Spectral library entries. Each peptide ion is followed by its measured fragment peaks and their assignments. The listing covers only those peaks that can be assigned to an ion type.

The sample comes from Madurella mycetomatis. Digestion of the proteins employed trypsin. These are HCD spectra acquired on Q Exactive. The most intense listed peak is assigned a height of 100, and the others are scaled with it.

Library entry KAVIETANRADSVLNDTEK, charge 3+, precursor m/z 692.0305
<pre>
147.112,86 y1;
183.113,51 b2-NH3;
200.140,43 b2;
258.145,83 y2-H2O;
276.155,66 y2;
281.196,51 b3-H2O;
299.208,71 b3;
377.203,100 y3;
492.228,80 y4;
606.274,56 y5;
719.360,46 y6;
767.384,42 y14^2;
831.899,53 y15^2;
888.442,56 y16^2;
905.457,54 y8;
1002.471,40 y9-H2O
</pre>
P(correct): 99%

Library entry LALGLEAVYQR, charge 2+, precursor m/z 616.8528
<pre>
143.118,13 int LG-CO;
157.133,45 a2;
158.092,9 y1-NH3;
171.113,21 int LG;
175.119,41 y1;
185.128,52 b2;
201.087,10 int EA;
242.150,18 int ALG;
243.133,9 int LE;
284.197,11 int LGL;
286.150,20 y2-NH3;
292.128,12 int YQ;
300.155,12 int GLE;
303.177,8 y2;
327.239,7 a4;
355.232,7 b4;
371.194,13 int GLEA;
449.214,19 y3-NH3;
466.241,29 y3;
565.312,22 y4;
636.345,69 y5;
747.376,8 y6-H2O;
765.388,78 y6;
878.477,29 y7;
935.493,100 y8;
1048.577,36 y9;
1119.611,17 y10
</pre>
P(correct): 99%

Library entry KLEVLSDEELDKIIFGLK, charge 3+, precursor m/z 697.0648
<pre>
147.113,72 y1;
260.197,27 y2;
317.218,47 y3;
342.201,39 int LEV;
442.303,29 a4;
464.287,100 y4;
470.298,38 b4;
522.267,59 b9^2;
577.371,69 y5;
583.381,32 b5;
690.451,52 y6;
818.546,40 y7;
933.574,55 y8;
1043.528,39 b9;
1506.810,35 y13
</pre>
P(correct): 98%

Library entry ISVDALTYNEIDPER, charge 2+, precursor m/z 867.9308
<pre>
159.112,5 int SV-CO;
173.128,7 a2;
175.119,21 y1;
187.071,6 int DA;
187.108,5 int SV;
201.123,11 b2;
215.103,6 int VD;
244.092,5 int NE;
300.154,5 int DAL;
302.134,14 int SVD;
373.171,9 int SVDA;
383.199,5 y3-H2O;
384.187,11 y3-NH3;
401.214,100 y3;
468.244,6 b5-H2O;
486.258,7 b5;
516.237,4 y4;
629.320,4 y5;
758.367,5 y6;
872.409,11 y7;
977.488,5 b9;
1035.467,15 y8;
1136.525,31 y9;
1249.602,14 y10;
1320.644,7 y11;
1435.662,7 y12
</pre>
P(correct): 99%